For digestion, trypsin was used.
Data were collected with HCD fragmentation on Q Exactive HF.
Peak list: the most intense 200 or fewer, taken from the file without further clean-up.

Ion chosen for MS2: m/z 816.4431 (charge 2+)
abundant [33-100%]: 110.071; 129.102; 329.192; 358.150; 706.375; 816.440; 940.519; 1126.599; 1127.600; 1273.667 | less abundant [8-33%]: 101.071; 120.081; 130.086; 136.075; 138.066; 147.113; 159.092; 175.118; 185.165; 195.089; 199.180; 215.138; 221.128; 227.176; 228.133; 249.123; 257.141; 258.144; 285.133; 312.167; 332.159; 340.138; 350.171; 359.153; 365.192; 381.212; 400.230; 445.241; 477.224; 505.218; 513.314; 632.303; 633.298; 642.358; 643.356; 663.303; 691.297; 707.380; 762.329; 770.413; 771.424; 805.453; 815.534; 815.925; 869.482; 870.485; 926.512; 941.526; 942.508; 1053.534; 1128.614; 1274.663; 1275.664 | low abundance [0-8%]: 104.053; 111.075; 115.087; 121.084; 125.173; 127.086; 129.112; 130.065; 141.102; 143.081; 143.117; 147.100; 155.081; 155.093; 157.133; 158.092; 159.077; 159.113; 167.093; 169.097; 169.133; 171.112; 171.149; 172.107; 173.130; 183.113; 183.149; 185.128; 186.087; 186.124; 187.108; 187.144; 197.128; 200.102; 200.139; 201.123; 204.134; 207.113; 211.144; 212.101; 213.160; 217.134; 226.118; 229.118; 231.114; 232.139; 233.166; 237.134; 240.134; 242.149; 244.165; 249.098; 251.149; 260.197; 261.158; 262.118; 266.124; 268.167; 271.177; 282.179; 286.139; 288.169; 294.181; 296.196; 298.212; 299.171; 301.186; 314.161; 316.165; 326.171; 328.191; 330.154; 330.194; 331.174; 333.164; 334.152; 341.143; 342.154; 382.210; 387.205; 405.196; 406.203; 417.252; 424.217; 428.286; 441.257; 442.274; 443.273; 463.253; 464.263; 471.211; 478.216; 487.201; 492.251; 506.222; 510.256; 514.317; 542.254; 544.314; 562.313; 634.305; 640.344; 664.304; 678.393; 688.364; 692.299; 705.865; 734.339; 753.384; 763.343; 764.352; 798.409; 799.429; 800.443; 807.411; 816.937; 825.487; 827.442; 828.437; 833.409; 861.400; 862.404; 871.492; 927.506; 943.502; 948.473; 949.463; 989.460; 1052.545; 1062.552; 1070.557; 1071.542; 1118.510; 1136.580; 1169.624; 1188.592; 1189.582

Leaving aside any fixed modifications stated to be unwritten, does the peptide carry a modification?
No modifications to list.

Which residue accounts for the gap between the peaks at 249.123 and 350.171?
The two peaks differ by 101.048; this matches threonine (T), residue mass 101.048.

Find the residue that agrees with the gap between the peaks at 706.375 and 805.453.
Gap: 99.078 | Match: valine (V) | Residue mass: 99.068

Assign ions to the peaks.
110.071 (imm H), 706.375 (y6), 129.102 (y1-18), 816.440 (prec^2+), 120.081 (imm F), 147.113 (y1), 221.128 (a2), 332.159 (b3-18), 249.123 (b2), 350.171 (b3), 130.086 (y1-17), 942.508 (y8), 445.241 (b4-18), 707.380 (y6 M+1), 381.212 (y3), 1053.534 (y9-17), 926.512 (b8), 805.453 (y7), 101.071 (imm Q), 365.192 (int VQH), 827.442 (b7), 1169.624 (y10), 294.181 (y2), 510.256 (y4), 463.253 (b4), 816.937 (prec^2+ M+1), 1070.557 (y9), 562.313 (b5), 688.364 (y6-18), 111.075 (imm H M+1), 1052.545 (y9-18), 326.171 (int PVE), 544.314 (b5-18), 296.196 (int VPV), 492.251 (y4-18), 464.263 (int VQHV), 333.164 (b3-18 M+1), 231.114 (b2-18), 121.084 (imm F M+1)

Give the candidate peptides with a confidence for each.
TFTLVQHVPVESFK
Probability: 99%

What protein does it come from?
60S ribosomal protein L31 (PCOR1329_LOCUS19084, A0ABN9RAM5, Prorocentrum cordatum), residues 111 to 124 (not unique: other genes encoding it, 1).

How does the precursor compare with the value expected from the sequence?
theoretical_mz=816.4432; error=-0.2 ppm.

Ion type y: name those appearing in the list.
y1, y2, y3, y4, y6, y7, y8, y9 and y10.

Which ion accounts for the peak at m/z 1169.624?
m/z 1169.624 is due to y10, that is, the last 10 residues (VQHVPVESFK), charge 1+.